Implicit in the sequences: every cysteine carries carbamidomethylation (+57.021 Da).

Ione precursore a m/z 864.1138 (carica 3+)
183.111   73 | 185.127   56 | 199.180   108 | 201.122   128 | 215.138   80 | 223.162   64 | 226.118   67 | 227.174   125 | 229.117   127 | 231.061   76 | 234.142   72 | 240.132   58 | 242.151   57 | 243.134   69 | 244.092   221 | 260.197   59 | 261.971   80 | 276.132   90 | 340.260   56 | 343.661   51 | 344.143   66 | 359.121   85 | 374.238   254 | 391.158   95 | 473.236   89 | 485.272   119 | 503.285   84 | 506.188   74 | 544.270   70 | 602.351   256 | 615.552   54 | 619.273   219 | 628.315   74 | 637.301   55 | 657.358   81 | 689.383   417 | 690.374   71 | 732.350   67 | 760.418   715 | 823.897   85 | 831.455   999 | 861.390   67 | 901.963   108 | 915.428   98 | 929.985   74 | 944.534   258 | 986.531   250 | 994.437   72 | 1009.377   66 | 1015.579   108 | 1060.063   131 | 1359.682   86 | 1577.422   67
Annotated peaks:
185.127  int. AL
201.122  a2
215.138  int. LE-CO
229.117  b2
231.061  int. DD
243.134  int. LE
244.092  int. DQ
260.197  y2
276.132  int. QF
344.143  b3
359.121  int. DDQ
374.238  y3
391.158  int. DQF
473.236  int. KQTD
485.272  y4-H2O
503.285  y4
506.188  int. DDQF
602.351  y5
619.273  b5
689.383  y6
732.350  b6
760.418  y7
823.897  b14²⁺
831.455  y8
861.390  b7
929.985  y17²⁺
944.534  y9
986.531  y18²⁺
1015.579  y10
1060.063  y19²⁺
1359.682  b11
ID: LDDQFLELEKQTDALAASVENIK, near certain, 99%
Intensity explained: 77%; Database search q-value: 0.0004; From protein: Endophilin-A (TRIADDRAFT_22026, B3RRQ8); Precursor neutral mass: 2589.320 Da

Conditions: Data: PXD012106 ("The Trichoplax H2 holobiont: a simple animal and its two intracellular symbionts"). Sample origin: Trichoplax sp. H2. Recorded for this sample: material: whole animals. Enzymatic digestion was performed using trypsin. The spectra come from Q Exactive, and fragmentation was by HCD.